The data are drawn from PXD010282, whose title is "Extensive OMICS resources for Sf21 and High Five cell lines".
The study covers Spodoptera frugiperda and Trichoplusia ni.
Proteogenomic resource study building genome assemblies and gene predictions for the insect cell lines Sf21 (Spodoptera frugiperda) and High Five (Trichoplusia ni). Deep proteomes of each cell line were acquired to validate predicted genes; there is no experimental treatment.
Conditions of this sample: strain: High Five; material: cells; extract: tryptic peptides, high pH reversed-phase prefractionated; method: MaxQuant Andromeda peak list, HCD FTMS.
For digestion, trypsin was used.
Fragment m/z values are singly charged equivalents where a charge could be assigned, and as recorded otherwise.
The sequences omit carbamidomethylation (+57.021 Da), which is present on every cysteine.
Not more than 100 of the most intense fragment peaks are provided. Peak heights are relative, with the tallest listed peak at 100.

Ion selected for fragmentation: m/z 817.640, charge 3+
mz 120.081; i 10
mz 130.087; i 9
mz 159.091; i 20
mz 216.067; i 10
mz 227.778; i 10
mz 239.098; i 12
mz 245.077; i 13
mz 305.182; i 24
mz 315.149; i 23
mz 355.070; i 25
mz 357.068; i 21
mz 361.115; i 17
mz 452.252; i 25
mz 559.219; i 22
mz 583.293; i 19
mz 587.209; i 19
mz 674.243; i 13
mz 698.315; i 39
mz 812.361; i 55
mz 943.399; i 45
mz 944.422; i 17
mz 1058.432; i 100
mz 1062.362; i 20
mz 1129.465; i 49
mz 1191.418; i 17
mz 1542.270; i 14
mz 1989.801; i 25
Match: WQDEDESGDEMADMNDMFASK (confident)
Modified residues: none
Cleavages seen: 13 of 20
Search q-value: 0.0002
Protein match: Uncharacterized protein CG16817-like (LOC113492686, A0A7E5VCR1)
Protein positions: 112-132
Peak labels: 1058.43 (y9) | 812.36 (y7) | 1129.47 (y10) | 943.40 (y8) | 698.32 (y6) | 452.25 (y4) | 305.18 (y3) | 315.15 (b2) | 559.22 (b4) | 1062.36 (b9) | 159.09 (immonium W) | 583.29 (y5) | 361.12 (internal DMN) | 1191.42 (b10) | 674.24 (b5) | 245.08 (internal DE) | 120.08 (immonium F) | 130.09 (y1-NH3)